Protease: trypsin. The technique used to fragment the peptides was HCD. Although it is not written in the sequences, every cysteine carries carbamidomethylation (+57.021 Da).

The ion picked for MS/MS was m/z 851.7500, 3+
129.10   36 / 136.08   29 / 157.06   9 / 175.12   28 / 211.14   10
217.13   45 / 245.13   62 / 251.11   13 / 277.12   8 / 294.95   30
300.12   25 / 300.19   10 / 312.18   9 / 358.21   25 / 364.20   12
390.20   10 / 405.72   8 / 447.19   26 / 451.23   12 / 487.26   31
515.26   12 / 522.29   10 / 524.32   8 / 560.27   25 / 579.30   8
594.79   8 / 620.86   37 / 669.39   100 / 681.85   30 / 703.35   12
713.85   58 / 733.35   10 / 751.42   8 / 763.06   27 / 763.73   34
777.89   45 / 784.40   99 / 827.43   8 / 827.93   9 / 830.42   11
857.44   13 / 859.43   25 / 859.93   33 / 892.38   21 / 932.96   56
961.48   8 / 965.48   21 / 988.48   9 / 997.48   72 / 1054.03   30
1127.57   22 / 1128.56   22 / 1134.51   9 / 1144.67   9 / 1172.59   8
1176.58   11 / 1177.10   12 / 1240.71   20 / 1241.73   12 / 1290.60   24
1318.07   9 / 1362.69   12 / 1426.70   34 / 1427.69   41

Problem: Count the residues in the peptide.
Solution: Residue count: 21.

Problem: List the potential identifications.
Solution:
#1 SDPFLEFYKPGDDGKWM[Oxidation]LVHR, probability 0.99

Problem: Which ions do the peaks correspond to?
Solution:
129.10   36 n/a / 136.08   29 imm. Y / 157.06   9 n/a / 175.12   28 y1+ / 211.14   10 n/a
217.13   45 n/a / 245.13   62 n/a / 251.11   13 n/a / 277.12   8 n/a / 294.95   30 n/a
300.12   25 b3+ / 300.19   10 n/a / 312.18   9 y2+ / 358.21   25 internal PFL / 364.20   12 n/a
390.20   10 internal FLE / 405.72   8 n/a / 447.19   26 b4+ / 451.23   12 n/a / 487.26   31 internal PFLE
515.26   12 n/a / 522.29   10 n/a / 524.32   8 y4+ / 560.27   25 b5+ / 579.30   8 y9++
594.79   8 n/a / 620.86   37 n/a / 669.39   100 n/a / 681.85   30 y12-CH4SO++ / 703.35   12 n/a
713.85   58 y12++ / 733.35   10 n/a / 751.42   8 n/a / 763.06   27 n/a / 763.73   34 n/a
777.89   45 y13++ / 784.40   99 y19+++ / 827.43   8 y14-CH4SO++ / 827.93   9 y14-CH4SO++ M+1 / 830.42   11 n/a
857.44   13 y6+ / 859.43   25 y14++ / 859.93   33 y14++ M+1 / 892.38   21 n/a / 932.96   56 y15++
961.48   8 n/a / 965.48   21 y16-CH4SO++ / 988.48   9 y16-H2O++ / 997.48   72 y16++ / 1054.03   30 y17++
1127.57   22 y18++ / 1128.56   22 n/a / 1134.51   9 n/a / 1144.67   9 n/a / 1172.59   8 n/a
1176.58   11 n/a / 1177.10   12 n/a / 1240.71   20 n/a / 1241.73   12 n/a / 1290.60   24 n/a
1318.07   9 n/a / 1362.69   12 y12-CH4SO+ / 1426.70   34 y12+ / 1427.69   41 n/a